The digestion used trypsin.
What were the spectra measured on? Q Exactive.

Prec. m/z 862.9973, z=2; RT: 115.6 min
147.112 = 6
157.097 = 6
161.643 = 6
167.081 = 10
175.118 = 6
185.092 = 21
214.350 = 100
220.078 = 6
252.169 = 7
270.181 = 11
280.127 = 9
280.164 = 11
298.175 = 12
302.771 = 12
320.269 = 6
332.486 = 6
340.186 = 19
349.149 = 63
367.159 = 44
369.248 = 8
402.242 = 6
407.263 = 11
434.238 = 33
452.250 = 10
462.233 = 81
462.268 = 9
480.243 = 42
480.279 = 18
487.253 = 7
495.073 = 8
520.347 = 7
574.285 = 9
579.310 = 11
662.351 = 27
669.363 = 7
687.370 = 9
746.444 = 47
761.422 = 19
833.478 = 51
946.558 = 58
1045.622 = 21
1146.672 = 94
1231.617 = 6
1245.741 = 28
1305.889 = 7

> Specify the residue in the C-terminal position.
That is lysine (K).

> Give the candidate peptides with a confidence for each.
(-17.03)-QAPSLVTVLSPELFLK (prob. 99%)

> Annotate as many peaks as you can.
147.112 → y1+
407.263 → y3+
520.347 → y4+
746.444 → y6+
833.478 → y7+
946.558 → y8+
1045.622 → y9+
1146.672 → y10+
1245.741 → y11+
280.127 → b3+
367.159 → b4+
480.243 → b5+
579.310 → b6+
349.149 → b4-H2O+
462.233 → b5-H2O+
662.351 → b7-H2O+
761.422 → b8-H2O+
452.250 → a5+
157.097 → internal-PS-CO
167.081 → internal-PS-H2O
185.092 → internal-PS
280.164 → internal-PSL-H2O
298.175 → internal-PSL
340.186 → internal-PEL
487.253 → internal-PELF

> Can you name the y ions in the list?
y1, y3, y4, y6, y7, y8, y9, y10 and y11.

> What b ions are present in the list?
b3, b4, b5 and b6.

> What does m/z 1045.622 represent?
Peak at m/z 1045.622, assigned y9+: the last 9 residues (VLSPELFLK), charge 1+.

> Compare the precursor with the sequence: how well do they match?
The theoretical m/z is 862.9953, which gives an error of +2.3 ppm.